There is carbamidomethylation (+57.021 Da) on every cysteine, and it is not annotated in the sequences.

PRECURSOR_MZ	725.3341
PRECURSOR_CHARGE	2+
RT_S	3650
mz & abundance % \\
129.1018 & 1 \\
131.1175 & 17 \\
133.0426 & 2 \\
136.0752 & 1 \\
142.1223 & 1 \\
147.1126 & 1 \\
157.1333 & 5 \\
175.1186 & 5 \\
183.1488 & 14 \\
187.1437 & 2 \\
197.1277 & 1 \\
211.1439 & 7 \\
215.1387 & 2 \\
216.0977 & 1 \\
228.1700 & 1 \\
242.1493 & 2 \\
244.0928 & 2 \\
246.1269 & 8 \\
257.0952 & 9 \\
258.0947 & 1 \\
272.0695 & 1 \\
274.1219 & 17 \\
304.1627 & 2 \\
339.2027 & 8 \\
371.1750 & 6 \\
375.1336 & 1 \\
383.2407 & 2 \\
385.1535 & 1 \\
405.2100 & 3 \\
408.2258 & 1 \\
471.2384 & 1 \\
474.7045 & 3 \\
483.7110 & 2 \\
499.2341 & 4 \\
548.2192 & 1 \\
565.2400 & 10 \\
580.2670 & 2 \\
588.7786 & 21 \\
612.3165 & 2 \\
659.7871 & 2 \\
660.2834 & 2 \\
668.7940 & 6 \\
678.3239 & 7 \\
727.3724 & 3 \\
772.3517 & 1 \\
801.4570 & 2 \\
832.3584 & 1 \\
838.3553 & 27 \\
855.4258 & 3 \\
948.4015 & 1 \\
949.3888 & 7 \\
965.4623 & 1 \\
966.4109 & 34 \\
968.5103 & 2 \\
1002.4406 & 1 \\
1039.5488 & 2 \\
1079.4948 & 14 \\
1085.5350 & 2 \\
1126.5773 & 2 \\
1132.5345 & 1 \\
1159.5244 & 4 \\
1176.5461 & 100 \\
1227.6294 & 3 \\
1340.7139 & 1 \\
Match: ICPLQCICTER
Confidence: 99%
Modifications: only the fixed ones
Elemental formula: C58H100N18O19S3
Calculated mass: 1448.6574 Da
Cleavages seen: 10 of 10
Protein's organism: Homo sapiens
Termini: one end was not made by the enzyme
Fragment ions:
175.1186 y1
304.1627 y2
405.2100 y3
565.2400 y4
678.3239 y5
838.3553 y6
966.4109 y7
483.7110 y7++
1079.4948 y8
1176.5461 y9
588.7786 y9++
668.7940 y10++
274.1219 b2
371.1750 b3
612.3165 b5
772.3517 b6
548.2192 y4-NH3
948.4015 y7-H2O
949.3888 y7-NH3
474.7045 y7-H2O++
1159.5244 y9-NH3
580.2670 y9-NH3++
659.7871 y10-H2O++
660.2834 y10-NH3++
246.1269 a2
183.1488 int PL-CO
211.1439 int PL
242.1493 int LQ
339.2027 int PLQ
499.2341 int CPLQ
133.0426 imm. C(cam)

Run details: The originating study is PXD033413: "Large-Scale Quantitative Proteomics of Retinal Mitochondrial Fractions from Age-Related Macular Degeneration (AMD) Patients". Sample species: Homo sapiens. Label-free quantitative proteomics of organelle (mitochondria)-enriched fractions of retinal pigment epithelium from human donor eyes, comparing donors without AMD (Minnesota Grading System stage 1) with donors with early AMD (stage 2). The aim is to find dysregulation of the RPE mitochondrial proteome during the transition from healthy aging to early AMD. RPE pellets freeze/thawed, differential centrifugation to organelle-enriched fraction; surfactant cocktail extraction, precipitation, on-pellet tryptic digestion; nano-LC (65 cm C18, 180 min) Orbitrap Fusion Lumos DDA, HCD, 240k MS1 (IonStar label-free). Sample details: material: retinal pigment epithelium, organelle-enriched fraction; clinical group: early AMD (Minnesota Grading System stage 2). The proteins had been digested by trypsin. Instrument of acquisition: Orbitrap Fusion Lumos.